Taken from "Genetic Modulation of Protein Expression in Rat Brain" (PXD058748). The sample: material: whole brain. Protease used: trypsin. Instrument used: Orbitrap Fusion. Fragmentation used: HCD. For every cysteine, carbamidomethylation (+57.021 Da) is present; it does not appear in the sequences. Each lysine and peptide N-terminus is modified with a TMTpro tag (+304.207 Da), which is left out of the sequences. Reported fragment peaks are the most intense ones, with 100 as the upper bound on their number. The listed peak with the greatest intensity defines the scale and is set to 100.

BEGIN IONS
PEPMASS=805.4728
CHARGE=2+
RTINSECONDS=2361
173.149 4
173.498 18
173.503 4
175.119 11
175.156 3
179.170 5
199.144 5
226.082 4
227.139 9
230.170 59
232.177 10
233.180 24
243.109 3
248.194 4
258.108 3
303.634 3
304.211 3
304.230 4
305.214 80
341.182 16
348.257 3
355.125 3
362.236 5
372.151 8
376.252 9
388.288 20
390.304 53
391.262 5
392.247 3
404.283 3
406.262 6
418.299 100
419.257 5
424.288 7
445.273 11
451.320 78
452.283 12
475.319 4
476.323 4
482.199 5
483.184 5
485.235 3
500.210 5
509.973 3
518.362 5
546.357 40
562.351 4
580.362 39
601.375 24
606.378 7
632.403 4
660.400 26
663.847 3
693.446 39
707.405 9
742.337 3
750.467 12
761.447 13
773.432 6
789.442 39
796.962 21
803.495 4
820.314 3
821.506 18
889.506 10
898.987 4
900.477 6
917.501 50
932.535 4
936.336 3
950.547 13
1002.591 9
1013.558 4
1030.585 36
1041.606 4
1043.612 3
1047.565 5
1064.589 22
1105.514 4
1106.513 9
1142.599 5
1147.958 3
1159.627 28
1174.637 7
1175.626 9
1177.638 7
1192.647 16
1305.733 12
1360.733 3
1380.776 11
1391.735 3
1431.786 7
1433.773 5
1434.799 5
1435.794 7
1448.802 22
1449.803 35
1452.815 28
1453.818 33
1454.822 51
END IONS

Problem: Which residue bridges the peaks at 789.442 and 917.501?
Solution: The gap amounts to 128.059; the matching residue is glutamine (Q) at residue mass 128.059.

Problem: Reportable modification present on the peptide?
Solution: No, nothing to report.

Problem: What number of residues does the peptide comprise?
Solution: 8 residues long.

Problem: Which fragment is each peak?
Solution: 451.320 [y1]; 580.362 [y2]; 693.446 [y3]; 821.506 [y4]; 950.547 [y5]; 1064.589 [y6]; 1192.647 [y7]; 418.299 [b1]; 546.357 [b2]; 660.400 [b3]; 789.442 [b4]; 917.501 [b5]; 1030.585 [b6]; 1159.627 [b7]; 562.351 [y2-H2O]; 803.495 [y4-H2O]; 932.535 [y5-H2O]; 1047.565 [y6-NH3]; 1174.637 [y7-H2O]; 1175.626 [y7-NH3]; 900.477 [b5-NH3]; 1013.558 [b6-NH3]; 1142.599 [b7-NH3]; 390.304 [a1]; 518.362 [a2]; 632.403 [a3]; 761.447 [a4]; 889.506 [a5]; 1002.591 [a6]; 796.962 [precursor-NH3²⁺]; 243.109 [internal QN]; 258.108 [internal EQ]; 372.151 [internal QNE]; 485.235 [internal NEQL]; 500.210 [internal QNEQ]; 305.214 [intact tag]

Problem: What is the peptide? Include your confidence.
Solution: {"LQNEQLEK": "near certain"}

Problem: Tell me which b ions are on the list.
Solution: b1, b2, b3, b4, b5, b6 and b7.

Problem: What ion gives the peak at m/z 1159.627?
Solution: The ion observed at m/z 1159.627 is b7. It represents the first 7 residues (LQNEQLE), charge 1+.

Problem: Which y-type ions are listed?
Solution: y1, y2, y3, y4, y5, y6 and y7.